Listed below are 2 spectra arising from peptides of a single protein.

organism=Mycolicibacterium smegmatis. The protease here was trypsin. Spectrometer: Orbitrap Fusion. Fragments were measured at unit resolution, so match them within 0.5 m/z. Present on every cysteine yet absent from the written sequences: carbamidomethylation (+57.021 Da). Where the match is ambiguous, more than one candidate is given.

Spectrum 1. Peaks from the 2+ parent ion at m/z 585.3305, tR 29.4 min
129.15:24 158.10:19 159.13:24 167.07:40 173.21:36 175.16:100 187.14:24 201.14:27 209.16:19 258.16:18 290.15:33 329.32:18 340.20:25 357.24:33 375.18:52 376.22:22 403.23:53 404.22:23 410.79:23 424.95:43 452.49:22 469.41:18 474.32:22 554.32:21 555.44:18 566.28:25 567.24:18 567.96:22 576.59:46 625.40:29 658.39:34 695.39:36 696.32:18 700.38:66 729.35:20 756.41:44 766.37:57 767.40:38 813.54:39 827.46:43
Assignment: SIRLPGSHFR 99%
What each peak is: {"y1-NH3": 158.10, "a2": 173.21, "y1": 175.16, "b2": 201.14, "a3": 329.32, "b3-NH3": 340.20, "b3": 357.24, "b8++": 424.95, "precursor-H2O++": 576.59, "y6": 700.38, "y7": 813.54}

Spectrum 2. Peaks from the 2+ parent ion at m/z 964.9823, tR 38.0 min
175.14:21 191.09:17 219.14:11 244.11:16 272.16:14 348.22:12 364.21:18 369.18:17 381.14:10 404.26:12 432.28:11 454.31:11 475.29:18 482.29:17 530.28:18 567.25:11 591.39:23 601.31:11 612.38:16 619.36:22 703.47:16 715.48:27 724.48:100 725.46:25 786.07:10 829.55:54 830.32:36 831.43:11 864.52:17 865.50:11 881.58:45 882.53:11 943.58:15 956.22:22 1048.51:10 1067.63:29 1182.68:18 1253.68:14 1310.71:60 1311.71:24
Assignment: VGDPIHGADADGVLHAGTAR 99%
What each peak is: {"y1": 175.14, "a3": 244.11, "b3": 272.16, "b4": 369.18, "y4": 404.26, "a5": 454.31, "y5": 475.29, "b5": 482.29, "a6": 591.39, "b6-H2O": 601.31, "y6": 612.38, "b6": 619.36, "y15-H2O++": 715.48, "y15++": 724.48, "y7": 725.46, "y17++": 829.55, "y9-NH3": 864.52, "y9-NH3 13C": 865.50, "y9": 881.58, "y9 13C": 882.53, "precursor-H2O++": 956.22, "b11": 1048.51, "y11": 1067.63, "y12": 1182.68, "y13": 1253.68, "y14": 1310.71, "y14 13C": 1311.71}

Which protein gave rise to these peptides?
Phosphoribosylamine--glycine ligase (purD, I7GFT2).

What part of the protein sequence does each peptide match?
VGDPIHGADADGVLHAGTAR (344-363), SIRLPGSHFR (399-408).

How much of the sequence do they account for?
The peptides cover 30 of the 422 residues, i.e. 7%.